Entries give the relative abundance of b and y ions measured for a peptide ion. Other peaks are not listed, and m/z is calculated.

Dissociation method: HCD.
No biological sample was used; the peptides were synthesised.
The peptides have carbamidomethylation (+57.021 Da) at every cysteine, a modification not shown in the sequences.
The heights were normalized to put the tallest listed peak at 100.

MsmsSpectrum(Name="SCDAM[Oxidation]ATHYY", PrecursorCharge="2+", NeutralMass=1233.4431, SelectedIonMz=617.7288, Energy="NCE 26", data=[(987.388,100,"y8"),(248.070,65,"b2"),(363.097,37,"b3"),(872.361,36,"y7"),(654.288,31,"y5"),(801.324,30,"y6"),(574.213,29,"y9²⁺"),(482.203,24,"y3"),(583.251,17,"y4"),(434.134,15,"b4"),(345.145,13,"y2"),(581.169,9,"b5"),(890.313,8,"b8"),(527.192,8,"b9²⁺"),(445.660,7,"b8²⁺"),(182.081,5,"y1"),(652.207,4,"b6"),(753.254,3,"b7"),(1053.376,2,"b9"),(1147.418,1,"y9"),(401.165,1,"y6²⁺"),(494.197,1,"y8²⁺")])

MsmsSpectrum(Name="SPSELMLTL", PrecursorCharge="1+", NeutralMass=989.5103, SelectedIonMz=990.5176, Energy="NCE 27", data=[(645.291,100,"b6"),(758.375,82,"b7"),(514.251,67,"b5"),(859.423,43,"b8"),(401.167,29,"b4"),(185.092,5,"b2"),(233.150,5,"y2")])

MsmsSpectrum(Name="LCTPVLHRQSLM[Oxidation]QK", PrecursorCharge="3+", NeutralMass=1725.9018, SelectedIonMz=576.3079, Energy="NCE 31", data=[(676.877,100,"y11²⁺"),(727.401,96,"y12²⁺"),(807.416,38,"y13²⁺"),(274.122,34,"b2"),(147.113,22,"y1"),(578.816,15,"y9²⁺"),(628.351,8,"y10²⁺"),(453.745,8,"y7²⁺"),(906.483,7,"y7"),(375.170,6,"b3"),(522.274,6,"y8²⁺"),(422.207,2,"y3"),(1043.542,2,"y8"),(275.171,2,"y2")])

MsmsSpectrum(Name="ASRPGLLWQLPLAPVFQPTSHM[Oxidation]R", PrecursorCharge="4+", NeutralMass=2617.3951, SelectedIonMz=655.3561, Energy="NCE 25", data=[(748.888,100,"y13²⁺"),(505.283,39,"b9²⁺"),(561.825,37,"b10²⁺"),(499.594,27,"y13³⁺"),(608.301,25,"y10²⁺"),(695.420,21,"b7"),(643.819,15,"y11²⁺"),(441.253,14,"b8²⁺"),(805.430,14,"y14²⁺"),(1009.558,12,"b9"),(744.346,9,"y6"),(1122.642,9,"b10"),(881.499,6,"b8"),(717.391,6,"y18³⁺"),(582.336,5,"b6"),(537.289,4,"y14³⁺"),(1215.594,4,"y10"),(700.361,4,"y12²⁺"),(869.459,4,"y15²⁺"),(315.178,3,"b3"),(372.677,2,"y6²⁺"),(702.411,2,"b13²⁺"),(610.351,2,"b11²⁺"),(872.404,2,"y7"),(348.214,2,"b7²⁺"),(1019.473,2,"y8"),(642.001,1,"y16³⁺"),(510.240,1,"y8²⁺"),(405.869,1,"y10³⁺"),(666.893,1,"b12²⁺"),(546.245,1,"y4"),(459.213,1,"y3"),(175.119,1,"y1"),(962.499,1,"y16²⁺"),(1286.631,1,"y11"),(429.549,1,"y11³⁺"),(322.154,1,"y2"),(291.672,1,"b6²⁺"),(579.975,1,"y15³⁺"),(436.706,1,"y7²⁺"),(559.774,1,"y9²⁺")])

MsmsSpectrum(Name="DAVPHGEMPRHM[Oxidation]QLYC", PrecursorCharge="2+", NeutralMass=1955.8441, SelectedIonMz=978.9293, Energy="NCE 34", data=[(187.071,100,"b2"),(1374.604,69,"b12"),(179.048,62,"y1"),(836.363,54,"y13²⁺"),(342.112,51,"y2"),(1437.607,51,"y11"),(787.837,44,"y12²⁺"),(577.273,36,"b6"),(286.140,28,"b3"),(706.315,22,"b7"),(1120.503,21,"y8"),(1671.719,20,"y13"),(751.835,18,"b13²⁺"),(520.251,15,"b5"),(560.755,14,"y8²⁺"),(383.193,10,"b4"),(719.307,9,"y11²⁺"),(1380.586,9,"y10"),(1574.666,8,"y12"),(687.806,8,"b12²⁺"),(837.356,8,"b8")])

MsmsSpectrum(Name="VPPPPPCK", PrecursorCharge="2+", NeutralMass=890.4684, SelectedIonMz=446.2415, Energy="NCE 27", data=[(695.354,100,"y6"),(396.707,79,"y7²⁺"),(197.128,31,"b2"),(348.181,30,"y6²⁺"),(598.302,22,"y5"),(501.249,16,"y4"),(299.655,9,"y5²⁺"),(792.407,3,"y7"),(404.196,2,"y3"),(294.181,2,"b3"),(147.113,1,"y1"),(307.143,1,"y2"),(391.234,1,"b4"),(251.128,1,"y4²⁺")])

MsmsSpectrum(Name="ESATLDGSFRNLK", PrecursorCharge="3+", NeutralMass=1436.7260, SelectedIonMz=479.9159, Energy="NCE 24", data=[(468.749,100,"y8²⁺"),(525.291,97,"y9²⁺"),(575.814,59,"y10²⁺"),(611.333,41,"y11²⁺"),(411.235,22,"y7²⁺"),(654.849,7,"y12²⁺"),(217.082,6,"b2"),(147.113,4,"y1"),(936.490,1,"y8"),(821.463,1,"y7"),(288.119,1,"b3"),(382.724,1,"y6²⁺"),(389.167,1,"b4"),(260.197,1,"y2")])

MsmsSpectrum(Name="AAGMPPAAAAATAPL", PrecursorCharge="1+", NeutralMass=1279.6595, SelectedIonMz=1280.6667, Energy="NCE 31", data=[(738.360,100,"b9"),(950.531,98,"y11"),(667.323,87,"b8"),(809.397,66,"b10"),(596.286,56,"b7"),(1052.519,54,"b13"),(981.482,42,"b12"),(880.435,40,"b11"),(229.155,22,"y2"),(428.196,21,"b5"),(525.249,20,"b6")])

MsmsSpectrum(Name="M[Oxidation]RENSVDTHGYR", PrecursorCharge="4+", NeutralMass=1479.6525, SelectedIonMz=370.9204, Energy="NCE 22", data=[(374.672,100,"y6²⁺"),(317.159,46,"y5²⁺"),(424.206,33,"y7²⁺"),(395.204,21,"y3"),(467.723,20,"y8²⁺"),(266.635,17,"y4²⁺"),(547.229,10,"b4"),(634.261,9,"b5"),(532.263,7,"y4"),(445.213,5,"y11³⁺"),(748.337,5,"y6"),(433.186,4,"b3"),(367.169,4,"b6²⁺"),(175.119,4,"y1"),(304.144,3,"b2"),(274.118,3,"b4²⁺"),(283.140,3,"y7³⁺"),(524.744,3,"y9²⁺"),(633.310,2,"y5"),(393.179,1,"y10³⁺"),(312.151,1,"y8³⁺"),(152.576,1,"b2²⁺")])